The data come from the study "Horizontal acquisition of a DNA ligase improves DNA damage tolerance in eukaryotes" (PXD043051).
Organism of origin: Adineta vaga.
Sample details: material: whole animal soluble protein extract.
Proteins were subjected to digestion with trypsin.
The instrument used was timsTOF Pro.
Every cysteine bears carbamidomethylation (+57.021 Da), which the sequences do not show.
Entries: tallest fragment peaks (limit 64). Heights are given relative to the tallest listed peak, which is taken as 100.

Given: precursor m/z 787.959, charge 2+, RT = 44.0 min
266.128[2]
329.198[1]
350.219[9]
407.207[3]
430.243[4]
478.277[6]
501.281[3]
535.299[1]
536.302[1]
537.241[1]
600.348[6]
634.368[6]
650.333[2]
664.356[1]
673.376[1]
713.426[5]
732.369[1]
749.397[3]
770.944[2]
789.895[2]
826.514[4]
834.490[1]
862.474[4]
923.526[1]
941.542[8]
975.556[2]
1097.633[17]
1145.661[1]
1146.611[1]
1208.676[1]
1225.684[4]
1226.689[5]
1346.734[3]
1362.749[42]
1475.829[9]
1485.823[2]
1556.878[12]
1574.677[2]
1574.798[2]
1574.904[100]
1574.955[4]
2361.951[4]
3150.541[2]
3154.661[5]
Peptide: VLHQGVDIIVATPGR (confident, 99%)
Mods: none | Chemical formula: C70H119N21O20 | Residues the ladder does not order: P13-R15
Fragment annotation: y3 = 329.198, y4 = 430.243, y5 = 501.281, y6 = 600.348, y7 = 713.426, y8 = 826.514, y9 = 941.542, y11 = 1097.633, y12 = 1225.684, y13 = 1362.749, y14 = 1475.829, b3 = 350.219, b4 = 478.277, b5 = 535.299, b6 = 634.368, b7 = 749.397, b8 = 862.474, b9 = 975.556, b11 = 1145.661, y9-18 = 923.526, y12-17 = 1208.676, y13-17(2+) = 673.376, b7-17 = 732.369, p = 1574.904, y12 M+1 = 1226.689